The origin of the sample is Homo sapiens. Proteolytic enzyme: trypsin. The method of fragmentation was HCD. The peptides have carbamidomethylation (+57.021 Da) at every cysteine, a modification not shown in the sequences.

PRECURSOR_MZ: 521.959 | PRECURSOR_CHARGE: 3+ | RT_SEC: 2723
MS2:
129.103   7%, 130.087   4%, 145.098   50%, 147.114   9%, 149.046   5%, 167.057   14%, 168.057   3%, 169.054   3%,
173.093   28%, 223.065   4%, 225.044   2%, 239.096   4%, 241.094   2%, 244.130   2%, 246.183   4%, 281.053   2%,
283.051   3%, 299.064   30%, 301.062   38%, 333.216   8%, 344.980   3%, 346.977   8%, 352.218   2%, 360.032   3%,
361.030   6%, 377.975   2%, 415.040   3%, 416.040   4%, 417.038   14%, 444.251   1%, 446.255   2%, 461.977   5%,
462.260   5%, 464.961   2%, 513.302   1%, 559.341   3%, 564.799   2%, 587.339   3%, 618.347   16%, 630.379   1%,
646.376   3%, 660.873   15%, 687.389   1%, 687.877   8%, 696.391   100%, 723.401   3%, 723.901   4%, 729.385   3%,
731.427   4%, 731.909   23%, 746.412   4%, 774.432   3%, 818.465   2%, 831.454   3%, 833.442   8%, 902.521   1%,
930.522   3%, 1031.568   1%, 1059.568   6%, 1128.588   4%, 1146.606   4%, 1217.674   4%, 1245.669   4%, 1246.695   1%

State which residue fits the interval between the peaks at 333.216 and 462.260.
The gap is 129.044, which matches glutamate (E), residue mass 129.043.

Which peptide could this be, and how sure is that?
TAAFRALSQGVESVK, confident

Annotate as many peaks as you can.
696.391 (y13 2+), 145.098 (a2), 173.093 (b2), 731.909 (y14 2+), 618.347 (b6), 660.873 (y12 2+), 147.114 (y1), 333.216 (y3), 687.877 (y13-NH3 2+), 833.442 (y8), 129.103 (y1-H2O), 462.260 (y4), 746.412 (y7), 130.087 (y1-NH3), 731.427 (b7), 246.183 (y2), 723.901 (y14-NH3 2+ 13C), 729.385 (y7-NH3), 587.339 (y11 2+), 723.401 (y14-NH3 2+), 244.130 (b3), 446.255 (AAFR internal), 818.465 (b8), 687.389 (y13-H2O 2+), 444.251 (y4-H2O)

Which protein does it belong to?
Mitochondrial import inner membrane translocase subunit TIM44 (TIMM44, O43615), residues 173 to 187.

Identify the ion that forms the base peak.
Ion y13 2+ is the peak at m/z 696.391: the last 13 residues (AFRALSQGVESVK), charge 2+.